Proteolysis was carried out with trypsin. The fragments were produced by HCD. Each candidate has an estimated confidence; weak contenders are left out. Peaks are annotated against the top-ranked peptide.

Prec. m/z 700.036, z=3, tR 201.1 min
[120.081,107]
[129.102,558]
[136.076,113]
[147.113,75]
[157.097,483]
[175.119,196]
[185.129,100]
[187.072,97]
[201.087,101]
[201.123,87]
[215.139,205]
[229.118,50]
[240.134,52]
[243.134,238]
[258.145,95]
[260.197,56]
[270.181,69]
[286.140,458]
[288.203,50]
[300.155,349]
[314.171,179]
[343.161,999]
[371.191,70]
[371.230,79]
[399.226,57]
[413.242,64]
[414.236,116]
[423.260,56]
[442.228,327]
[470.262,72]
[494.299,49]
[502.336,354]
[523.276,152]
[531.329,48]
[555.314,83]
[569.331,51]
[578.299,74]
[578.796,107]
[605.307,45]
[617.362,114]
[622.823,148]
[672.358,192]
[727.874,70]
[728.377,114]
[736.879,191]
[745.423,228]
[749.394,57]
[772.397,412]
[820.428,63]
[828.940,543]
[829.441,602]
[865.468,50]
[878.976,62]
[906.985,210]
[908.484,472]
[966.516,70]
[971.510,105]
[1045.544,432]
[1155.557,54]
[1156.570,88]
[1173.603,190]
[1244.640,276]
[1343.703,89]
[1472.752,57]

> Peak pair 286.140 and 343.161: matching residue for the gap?
With a residue mass of 57.021, glycine (G) matches the gap of 57.021.

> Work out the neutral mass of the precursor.
The m/z less the proton mass (1.00728), all multiplied by 3, is 2097.086 Da.

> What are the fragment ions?
343.161 is b_3, 829.441 is y_14^2 iso1, 129.102 is a_1, 828.940 is y_14^2, 157.097 is b_1, 908.484 is y_7, 286.140 is b_2, 1045.544 is y_8, 772.397 is y_13^2, 502.336 is y_4, 300.155 is int AEV, 442.228 is b_4, 1244.640 is y_10, 745.423 is y_6, 906.985 is y_16^2, 215.139 is int TL, 175.119 is y_1, 672.358 is y_11^2, 736.879 is y_12^2, 1173.603 is y_9, 314.171 is int LAE, 523.276 is y_8^2, 622.823 is y_10^2, 414.236 is a_4, 617.362 is y_5, 728.377 is y_12-18^2 iso1, 136.076 is imm(Y), 578.796 is y_9-17^2, 971.510 is y_17^2, 201.087 is int AE, 185.129 is int LA, 187.072 is int EG, 258.145 is a_2, 1343.703 is y_11, 1156.570 is y_9-17, 201.123 is int EV-28, 555.314 is b_5, 578.299 is y_9-18^2, 727.874 is y_12-18^2, 371.191 is int AEVA, 270.181 is int GVL, 413.242 is int VLAE, 820.428 is y_14-17^2, 1472.752 is y_12, 399.226 is int EGVL, 229.118 is int EV, 288.203 is y_2

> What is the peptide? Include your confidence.
#1 (carb)-LEGVLAEVAQHYQDTLIR	0.99

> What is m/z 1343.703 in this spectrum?
The ion y_11 gives the peak at m/z 1343.703; it corresponds to the last 11 residues (VAQHYQDTLIR), charge 1+.

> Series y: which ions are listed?
y1, y2, y4, y5, y6, y7, y8, y9, y10, y11, y12, y13, y14, y16 and y17.

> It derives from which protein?
Ras GTPase-activating-like protein IQGAP1 (IQGAP1, P46940), residues 568 to 585.

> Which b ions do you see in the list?
b1, b2, b3, b4 and b5.